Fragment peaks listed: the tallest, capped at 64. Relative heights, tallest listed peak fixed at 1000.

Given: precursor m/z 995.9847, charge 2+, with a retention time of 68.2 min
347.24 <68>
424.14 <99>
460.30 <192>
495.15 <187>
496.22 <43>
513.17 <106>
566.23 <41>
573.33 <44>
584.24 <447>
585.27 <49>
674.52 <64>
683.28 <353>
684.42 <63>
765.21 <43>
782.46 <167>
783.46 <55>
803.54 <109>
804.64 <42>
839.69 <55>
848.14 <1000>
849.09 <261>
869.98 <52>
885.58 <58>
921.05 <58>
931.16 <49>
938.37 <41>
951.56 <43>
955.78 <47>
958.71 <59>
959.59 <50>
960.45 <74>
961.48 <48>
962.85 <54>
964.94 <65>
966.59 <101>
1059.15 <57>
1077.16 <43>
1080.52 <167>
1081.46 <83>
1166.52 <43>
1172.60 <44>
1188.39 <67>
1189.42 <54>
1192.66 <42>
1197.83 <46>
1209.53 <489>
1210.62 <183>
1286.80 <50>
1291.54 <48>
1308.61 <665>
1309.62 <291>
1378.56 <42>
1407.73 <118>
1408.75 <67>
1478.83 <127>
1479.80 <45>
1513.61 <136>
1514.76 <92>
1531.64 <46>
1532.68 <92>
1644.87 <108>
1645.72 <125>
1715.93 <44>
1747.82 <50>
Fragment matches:
347.24	y3
460.30	y4
573.33	y5
674.52	y6
803.54	y7
966.59	y8
1080.52	y9
1209.53	y10
1308.61	y11
1407.73	y12
1478.83	y13
513.17	b5
584.24	b6
683.28	b7
782.46	b8
1188.39	b11
1531.64	b14
1644.87	b15
1715.93	b16
1192.66	y10-NH3
1747.82	y16-H2O
424.14	b4-H2O
495.15	b5-H2O
566.23	b6-H2O
765.21	b8-NH3
1513.61	b14-H2O
585.27	b6 isotope
684.42	b7 isotope
783.46	b8 isotope
804.64	y7 isotope
1081.46	y9 isotope
1189.42	b11 isotope
1210.62	y10 isotope
1309.62	y11 isotope
1408.75	y12 isotope
1479.80	y13 isotope
1514.76	b14-H2O isotope
1645.72	b15 isotope
Interpretation: (pyro)-QNESAAVVENYETILAEK (prob. 99%)
Precursor error: +0.9 ppm | Matched intensity: 67% | Cleavages seen: 12 of 17 | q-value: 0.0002 | Species: Trypanosoma cruzi | Precursor neutral mass: 1989.955 Da | Order not fixed by the main ion series: Q1-A5, E17-K18

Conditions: Taxon: Trypanosoma cruzi Dm28c. Experimental condition: strain: Dm28c; genotype: wild type. Digested with trypsin. These spectra were measured on LTQ Orbitrap XL ETD. Expect fragment mass errors of up to 0.5 m/z.